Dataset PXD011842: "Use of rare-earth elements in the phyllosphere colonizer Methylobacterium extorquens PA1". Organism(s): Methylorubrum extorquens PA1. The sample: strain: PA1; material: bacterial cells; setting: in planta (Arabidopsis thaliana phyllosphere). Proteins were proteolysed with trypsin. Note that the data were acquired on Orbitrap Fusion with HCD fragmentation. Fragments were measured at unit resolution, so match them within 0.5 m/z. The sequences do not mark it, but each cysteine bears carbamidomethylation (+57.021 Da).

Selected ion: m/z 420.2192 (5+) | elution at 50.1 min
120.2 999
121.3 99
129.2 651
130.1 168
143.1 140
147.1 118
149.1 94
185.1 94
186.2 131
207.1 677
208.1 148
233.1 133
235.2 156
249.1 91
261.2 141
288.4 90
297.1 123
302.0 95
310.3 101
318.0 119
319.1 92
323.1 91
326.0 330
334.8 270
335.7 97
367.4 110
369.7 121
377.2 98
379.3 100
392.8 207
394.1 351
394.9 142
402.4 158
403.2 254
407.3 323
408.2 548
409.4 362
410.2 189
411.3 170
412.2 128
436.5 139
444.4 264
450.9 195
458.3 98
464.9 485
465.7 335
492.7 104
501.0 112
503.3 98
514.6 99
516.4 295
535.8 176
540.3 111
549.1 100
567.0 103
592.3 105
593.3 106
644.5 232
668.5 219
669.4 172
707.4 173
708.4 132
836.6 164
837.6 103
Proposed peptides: {"KSISHDFLVSFEDGKPYK": "99%"}
Chemical formula: C97H145N23O29; Mass error: +0.8 ppm; Bond coverage: 10 of 17; Protein match: MucR family transcriptional regulator (BK022_13620, A0A1S1P548); Residues: 71-88; Taxon: Methylorubrum extorquens
Peak identities:
Imm-F: 120.2
y1-H2O: 129.2
y1: 147.1
y2: 310.3
b6++: 334.8
y3: 407.3
b7++: 408.2
b8++: 464.9
b9++: 514.6
y9++: 535.8
y5: 592.3
b6: 668.5
y6: 707.4
y7: 836.6
y7 iso1: 837.6